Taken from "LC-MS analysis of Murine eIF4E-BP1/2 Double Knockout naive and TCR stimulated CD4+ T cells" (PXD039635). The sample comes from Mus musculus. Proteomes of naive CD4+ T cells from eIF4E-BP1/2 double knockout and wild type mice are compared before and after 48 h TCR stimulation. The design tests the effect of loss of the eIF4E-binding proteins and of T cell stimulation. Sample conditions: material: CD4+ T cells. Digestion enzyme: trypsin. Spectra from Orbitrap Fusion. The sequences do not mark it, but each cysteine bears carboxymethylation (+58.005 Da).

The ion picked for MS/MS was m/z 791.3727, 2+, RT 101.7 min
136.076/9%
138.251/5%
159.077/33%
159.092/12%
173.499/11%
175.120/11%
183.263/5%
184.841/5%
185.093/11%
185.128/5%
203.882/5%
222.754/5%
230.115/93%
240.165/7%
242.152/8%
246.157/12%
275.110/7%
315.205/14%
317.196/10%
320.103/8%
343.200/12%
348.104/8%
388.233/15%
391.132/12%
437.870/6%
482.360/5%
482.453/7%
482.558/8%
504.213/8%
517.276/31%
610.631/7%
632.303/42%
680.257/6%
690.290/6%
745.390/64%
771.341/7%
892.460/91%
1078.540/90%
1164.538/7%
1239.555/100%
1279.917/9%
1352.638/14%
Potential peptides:
* TGALCWFLDEAAAR | almost certain, 99%
Theoretical neutral mass: 1580.7293 Da
Precursor mass error: +1.0 ppm
Backbone bonds with an ion: 12 of 13
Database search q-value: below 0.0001
Protein match: 6-phosphogluconolactonase (Pgls, Q9CQ60)
Residues: 232-245
Measured neutral mass: 1580.731 Da
Order taken from the database: T1-G2
Fragment matches: 159.077 is b2, 159.092 is imm(W), 175.120 is y1, 185.128 is int(AL), 230.115 is b3, 242.152 is int(GAL), 246.157 is y2, 275.110 is int(LC), 315.205 is a4, 317.196 is y3, 343.200 is b4, 348.104 is int(CW), 388.233 is y4, 504.213 is b5, 517.276 is y5, 632.303 is y6, 690.290 is b6, 745.390 is y7, 892.460 is y8, 1078.540 is y9, 1239.555 is y10, 1352.638 is y11